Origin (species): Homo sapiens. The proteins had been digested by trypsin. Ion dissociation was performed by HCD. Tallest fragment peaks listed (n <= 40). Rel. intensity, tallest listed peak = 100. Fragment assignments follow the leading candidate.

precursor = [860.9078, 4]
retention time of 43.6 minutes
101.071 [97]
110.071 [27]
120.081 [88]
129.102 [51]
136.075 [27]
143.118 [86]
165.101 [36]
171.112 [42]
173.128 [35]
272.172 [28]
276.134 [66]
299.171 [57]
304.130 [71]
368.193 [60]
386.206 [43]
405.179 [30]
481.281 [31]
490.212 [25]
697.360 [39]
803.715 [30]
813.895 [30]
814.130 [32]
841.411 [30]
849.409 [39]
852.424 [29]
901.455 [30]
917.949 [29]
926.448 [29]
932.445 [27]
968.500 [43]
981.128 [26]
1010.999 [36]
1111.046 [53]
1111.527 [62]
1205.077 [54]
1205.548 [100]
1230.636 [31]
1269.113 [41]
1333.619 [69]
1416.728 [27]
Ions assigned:
y6+: 697.360
y14++: 849.409
y15++: 917.949
y17++: 1010.999
y19++: 1111.046
y21++: 1205.077
y21+++: 803.715
y22++: 1269.113
y23++: 1333.619
y25+++: 981.128
b2+: 171.112
b3+: 299.171
b4+: 386.206
b21++: 1205.548
b4-H2O+: 368.193
b5-H2O+: 481.281
a2+: 143.118
int FQE: 405.179
Imm-Q: 101.071
Imm-H: 110.071
Imm-F: 120.081
Imm-Y: 136.075
Best candidate: GLQSIFQEQGMAESVHTWQDHGYLATYTNK picked at isotope +1, 0.90
PTMs: none
Chemical formula: C152H223N41O49S
Matched intensity: 62%
Cleavages seen: 13 of 29
From protein: Spermine synthase (SMS, P52788)
Residues: 25-54
Protein's organism: Homo sapiens
Precursor neutral mass: 3439.602 Da (M+1 peak)
Order not fixed by the main ion series: G1-L2, F6-Q7, G10-M11, A12-E13, S14-V15, T17-H21, G22-L24, A25-K30